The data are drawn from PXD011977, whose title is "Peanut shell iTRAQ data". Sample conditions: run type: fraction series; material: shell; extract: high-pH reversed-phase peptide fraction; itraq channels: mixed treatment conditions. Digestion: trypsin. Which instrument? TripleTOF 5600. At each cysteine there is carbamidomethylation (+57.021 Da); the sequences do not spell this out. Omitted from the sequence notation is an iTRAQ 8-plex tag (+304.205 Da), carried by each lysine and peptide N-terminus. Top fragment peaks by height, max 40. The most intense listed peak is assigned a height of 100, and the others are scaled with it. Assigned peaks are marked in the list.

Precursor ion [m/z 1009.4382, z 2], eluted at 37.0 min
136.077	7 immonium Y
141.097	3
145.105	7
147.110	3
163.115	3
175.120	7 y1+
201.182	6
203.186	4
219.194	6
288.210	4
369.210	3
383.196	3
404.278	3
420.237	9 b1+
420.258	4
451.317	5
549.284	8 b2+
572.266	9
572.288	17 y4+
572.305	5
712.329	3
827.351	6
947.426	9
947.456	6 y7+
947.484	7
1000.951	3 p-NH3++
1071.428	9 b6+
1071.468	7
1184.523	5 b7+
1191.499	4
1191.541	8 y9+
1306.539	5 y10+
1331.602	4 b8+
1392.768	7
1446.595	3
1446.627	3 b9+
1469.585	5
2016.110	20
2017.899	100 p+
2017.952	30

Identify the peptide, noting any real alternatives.
DEYDEDLFDYYAR 0.99

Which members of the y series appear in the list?
y1, y4, y7, y9 and y10.